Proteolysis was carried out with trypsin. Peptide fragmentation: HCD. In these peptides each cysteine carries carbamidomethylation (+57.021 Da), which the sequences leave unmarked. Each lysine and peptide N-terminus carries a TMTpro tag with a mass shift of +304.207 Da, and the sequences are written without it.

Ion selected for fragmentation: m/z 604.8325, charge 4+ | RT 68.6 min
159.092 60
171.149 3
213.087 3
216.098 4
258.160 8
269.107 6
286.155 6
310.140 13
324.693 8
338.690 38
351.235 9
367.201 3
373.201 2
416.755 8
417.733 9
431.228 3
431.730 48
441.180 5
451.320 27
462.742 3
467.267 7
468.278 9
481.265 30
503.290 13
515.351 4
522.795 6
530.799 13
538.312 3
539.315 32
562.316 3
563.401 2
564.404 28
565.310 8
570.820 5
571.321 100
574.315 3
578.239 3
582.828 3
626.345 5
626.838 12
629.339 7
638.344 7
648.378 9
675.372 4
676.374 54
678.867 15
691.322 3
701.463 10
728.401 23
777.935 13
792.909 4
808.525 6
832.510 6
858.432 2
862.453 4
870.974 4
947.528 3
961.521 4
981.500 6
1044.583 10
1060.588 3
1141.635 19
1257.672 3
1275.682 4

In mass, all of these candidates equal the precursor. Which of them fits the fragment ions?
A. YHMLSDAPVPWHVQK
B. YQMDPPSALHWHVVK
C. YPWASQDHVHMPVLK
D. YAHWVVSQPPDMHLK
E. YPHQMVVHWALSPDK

The answer is YAHWVVSQPPDMHLK, option D. Count the b and y ions that match: 2 for A, 2 for B, 4 for C, 30 for D and 4 for E.

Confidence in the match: very high, 99%
Identified fragments:
451.320	y1
564.404	y2
701.463	y3
351.235	y3++
832.510	y4
416.755	y4++
947.528	y5
1044.583	y6
522.795	y6++
1141.635	y7
571.321	y7++
678.867	y9++
728.401	y10++
777.935	y11++
870.974	y12++
468.278	b1
539.315	b2
676.374	b3
338.690	b3++
862.453	b4
431.730	b4++
961.521	b5
481.265	b5++
1060.588	b6
530.799	b6++
574.315	b7++
1275.682	b8
638.344	b8++
792.909	b11++
858.432	b12++
562.316	y7-H2O++
626.345	y8-H2O++
626.838	y8-NH3++
565.310	b7-H2O++
1257.672	b8-H2O
629.339	b8-H2O++
648.378	a3
213.087	internal PD
216.098	internal SQ
258.160	internal WV-CO
269.107	internal MH
286.155	internal WV
310.140	internal PPD
441.180	internal PPDM
578.239	internal PPDMH
691.322	internal PPDMHL
159.092	imm W